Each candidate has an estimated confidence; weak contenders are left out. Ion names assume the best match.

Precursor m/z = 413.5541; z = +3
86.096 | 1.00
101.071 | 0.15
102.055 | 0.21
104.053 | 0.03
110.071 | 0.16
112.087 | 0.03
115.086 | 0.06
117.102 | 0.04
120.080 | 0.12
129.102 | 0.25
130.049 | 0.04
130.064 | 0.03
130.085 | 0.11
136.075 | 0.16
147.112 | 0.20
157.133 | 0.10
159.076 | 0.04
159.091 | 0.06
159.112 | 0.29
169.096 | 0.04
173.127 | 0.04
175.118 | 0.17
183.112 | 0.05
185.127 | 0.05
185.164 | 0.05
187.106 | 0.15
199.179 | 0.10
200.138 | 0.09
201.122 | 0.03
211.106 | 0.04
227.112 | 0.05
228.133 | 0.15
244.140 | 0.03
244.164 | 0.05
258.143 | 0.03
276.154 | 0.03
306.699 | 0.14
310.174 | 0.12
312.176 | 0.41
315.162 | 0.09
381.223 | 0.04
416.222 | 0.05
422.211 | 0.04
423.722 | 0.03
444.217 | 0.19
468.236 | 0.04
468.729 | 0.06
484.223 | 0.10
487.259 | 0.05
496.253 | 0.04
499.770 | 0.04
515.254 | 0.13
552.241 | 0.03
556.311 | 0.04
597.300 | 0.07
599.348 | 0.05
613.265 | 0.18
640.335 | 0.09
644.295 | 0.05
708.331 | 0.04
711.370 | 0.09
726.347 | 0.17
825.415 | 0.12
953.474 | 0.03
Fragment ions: 175.118 = y1; 312.176 = y2; 484.223 = y4; 613.265 = y5; 726.347 = y6; 825.415 = y7; 953.474 = y8; 187.106 = b2; 708.331 = y6-H2O; 468.236 = y8-H2O^2+; 468.729 = y8-NH3^2+; 169.096 = b2-H2O; 159.112 = a2; 200.138 = internal-VQ-CO; 228.133 = internal-VQ; 315.162 = internal-SVQ; 86.096 = imm(L/I); 101.071 = imm(Q); 102.055 = imm(E); 110.071 = imm(H); 112.087 = imm(R-NH3)
Peptide call: VSVQVIEGDHR
Match probability: 99%
Modifications: none | Chemical formula: C52H87N17O18 | Calculated mass: 1237.6415 Da | Intensity explained: 54% | Cleavages seen: 8 of 10 | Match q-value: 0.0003 | Protein: Fatty acid synthase (FASN, A0A671VFH0) | Organism: Sparus aurata | Neutral mass: 1237.640 Da

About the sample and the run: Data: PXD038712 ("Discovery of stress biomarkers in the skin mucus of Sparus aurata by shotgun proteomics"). The biological source of the sample is Sparus aurata. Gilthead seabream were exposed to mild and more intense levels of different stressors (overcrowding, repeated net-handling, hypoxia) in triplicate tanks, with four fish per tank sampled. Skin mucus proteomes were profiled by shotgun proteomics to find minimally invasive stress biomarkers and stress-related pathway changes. Sample details: material: skin mucus; treatment: repeated net-handling. Digest: trypsin. Acquisition was done on Q Exactive.